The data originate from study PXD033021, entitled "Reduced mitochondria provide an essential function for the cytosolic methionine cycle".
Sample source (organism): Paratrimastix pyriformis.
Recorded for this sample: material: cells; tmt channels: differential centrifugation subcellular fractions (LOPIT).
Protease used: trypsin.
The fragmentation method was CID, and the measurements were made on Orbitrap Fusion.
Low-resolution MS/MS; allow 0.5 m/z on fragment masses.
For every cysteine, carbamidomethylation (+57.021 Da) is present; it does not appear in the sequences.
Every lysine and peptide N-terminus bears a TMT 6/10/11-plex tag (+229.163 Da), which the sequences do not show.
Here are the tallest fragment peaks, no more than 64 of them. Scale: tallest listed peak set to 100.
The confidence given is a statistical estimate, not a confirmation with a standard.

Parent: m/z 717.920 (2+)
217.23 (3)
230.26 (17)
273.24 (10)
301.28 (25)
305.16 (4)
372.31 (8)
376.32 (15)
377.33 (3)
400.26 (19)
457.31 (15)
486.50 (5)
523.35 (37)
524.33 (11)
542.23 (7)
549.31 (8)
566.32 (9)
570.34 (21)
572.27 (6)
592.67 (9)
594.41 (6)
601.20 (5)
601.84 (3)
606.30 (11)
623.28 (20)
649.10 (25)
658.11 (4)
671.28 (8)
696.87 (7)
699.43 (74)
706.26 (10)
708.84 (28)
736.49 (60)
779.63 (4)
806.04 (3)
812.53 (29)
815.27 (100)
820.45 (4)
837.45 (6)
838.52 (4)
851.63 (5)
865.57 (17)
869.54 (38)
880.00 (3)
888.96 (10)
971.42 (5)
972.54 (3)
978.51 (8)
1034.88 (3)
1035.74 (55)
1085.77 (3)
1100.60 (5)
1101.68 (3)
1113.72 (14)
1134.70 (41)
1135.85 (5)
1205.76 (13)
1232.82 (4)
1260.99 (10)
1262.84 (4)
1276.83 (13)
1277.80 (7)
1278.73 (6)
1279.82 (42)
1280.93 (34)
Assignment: AVGLELGPFFR [0.99]
PTMs: only the fixed ones; Molecular formula: C66[13C]4H108N15[15N]O16; Calculated monoisotopic mass: 1433.8234 Da; Bonds covered: 8 of 10; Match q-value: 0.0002; Protein match: Narbonolide/10-deoxymethynolide synthase PikA1 (PAPYR_8948, A0ABQ8U9J5)
Peak annotations: 566.32 = y4; 623.28 = y5; 736.49 = y6; 865.57 = y7; 978.51 = y8; 1035.74 = y9; 1134.70 = y10; 301.28 = b1; 400.26 = b2; 457.31 = b3; 570.34 = b4; 699.43 = b5; 812.53 = b6; 869.54 = b7; 1113.72 = b9; 305.16 = y2-NH3; 549.31 = y4-NH3; 606.30 = y5-NH3; 851.63 = b7-H2O; 273.24 = a1; 372.31 = a2; 1085.77 = a9; 1232.82 = a10; 708.84 = precursor-H2O^2+; 1135.85 = y10 13C